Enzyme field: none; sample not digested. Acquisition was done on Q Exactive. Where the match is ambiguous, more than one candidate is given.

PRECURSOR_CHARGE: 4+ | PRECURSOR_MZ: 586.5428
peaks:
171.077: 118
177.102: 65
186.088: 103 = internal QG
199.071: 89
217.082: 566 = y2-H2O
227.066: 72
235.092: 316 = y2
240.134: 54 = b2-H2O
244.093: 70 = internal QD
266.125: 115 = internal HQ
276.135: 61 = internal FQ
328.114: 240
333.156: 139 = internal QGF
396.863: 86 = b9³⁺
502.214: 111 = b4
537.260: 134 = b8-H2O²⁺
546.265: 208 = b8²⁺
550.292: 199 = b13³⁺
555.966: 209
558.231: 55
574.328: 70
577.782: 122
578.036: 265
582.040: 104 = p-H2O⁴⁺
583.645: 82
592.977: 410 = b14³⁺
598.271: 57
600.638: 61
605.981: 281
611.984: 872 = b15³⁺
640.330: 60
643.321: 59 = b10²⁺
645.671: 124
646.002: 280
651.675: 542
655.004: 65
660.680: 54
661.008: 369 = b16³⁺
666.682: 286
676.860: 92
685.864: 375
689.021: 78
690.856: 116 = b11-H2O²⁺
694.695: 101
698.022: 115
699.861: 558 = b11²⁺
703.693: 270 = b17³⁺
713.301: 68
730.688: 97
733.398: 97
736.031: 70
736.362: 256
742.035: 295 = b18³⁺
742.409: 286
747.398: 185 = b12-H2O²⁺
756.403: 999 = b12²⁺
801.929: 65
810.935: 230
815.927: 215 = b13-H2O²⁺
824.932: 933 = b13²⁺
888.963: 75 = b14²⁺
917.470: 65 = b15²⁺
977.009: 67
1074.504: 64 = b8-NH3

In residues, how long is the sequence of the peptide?
Residue count: 19.

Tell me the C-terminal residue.
The residue is threonine (T).

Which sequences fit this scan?
* EKEDRRYNPPIIHQGFQDT	0.99

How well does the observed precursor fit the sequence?
The mass error is +0.7 ppm, as the calculated m/z is 586.5424.